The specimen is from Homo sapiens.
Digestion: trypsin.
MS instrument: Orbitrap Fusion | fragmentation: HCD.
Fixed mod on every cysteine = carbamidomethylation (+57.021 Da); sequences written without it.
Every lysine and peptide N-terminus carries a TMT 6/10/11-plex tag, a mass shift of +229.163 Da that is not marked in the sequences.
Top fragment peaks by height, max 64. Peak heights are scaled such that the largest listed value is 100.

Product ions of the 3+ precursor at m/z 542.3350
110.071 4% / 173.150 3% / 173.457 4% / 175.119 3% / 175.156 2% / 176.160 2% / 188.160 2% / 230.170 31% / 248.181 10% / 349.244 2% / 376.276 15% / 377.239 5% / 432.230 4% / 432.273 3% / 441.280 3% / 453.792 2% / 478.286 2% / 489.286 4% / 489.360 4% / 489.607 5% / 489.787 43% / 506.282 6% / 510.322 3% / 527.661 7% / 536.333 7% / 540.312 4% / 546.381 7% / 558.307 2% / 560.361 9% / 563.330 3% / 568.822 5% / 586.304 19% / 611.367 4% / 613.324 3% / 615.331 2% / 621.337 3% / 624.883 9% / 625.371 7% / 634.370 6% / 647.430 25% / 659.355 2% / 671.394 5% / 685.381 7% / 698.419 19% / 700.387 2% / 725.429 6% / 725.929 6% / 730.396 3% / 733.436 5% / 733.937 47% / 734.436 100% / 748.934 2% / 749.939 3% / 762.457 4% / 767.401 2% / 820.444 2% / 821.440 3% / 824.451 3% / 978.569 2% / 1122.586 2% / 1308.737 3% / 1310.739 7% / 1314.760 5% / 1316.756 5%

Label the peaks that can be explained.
[(376.28, "y1"), (489.36, "y2"), (546.38, "y3"), (647.43, "y4"), (762.46, "y5"), (560.36, "y6++"), (624.88, "y7++"), (377.24, "b1"), (506.28, "b2"), (432.27, "b3++"), (978.57, "b4"), (489.79, "b4++"), (540.31, "b5++"), (568.82, "b6++"), (349.24, "a1"), (478.29, "a2"), (536.33, "prec-H2O+++"), (230.17, "whole tag")]

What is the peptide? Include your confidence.
FEKDTGIK (99%)

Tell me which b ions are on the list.
b1, b2, b3, b4, b5 and b6.

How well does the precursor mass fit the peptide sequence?
By calculation the m/z is 542.3341, which means an error of +1.7 ppm.

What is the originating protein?
Maltose/maltodextrin-binding periplasmic protein (malE, P0AEX9, Escherichia coli), residues 53 to 60.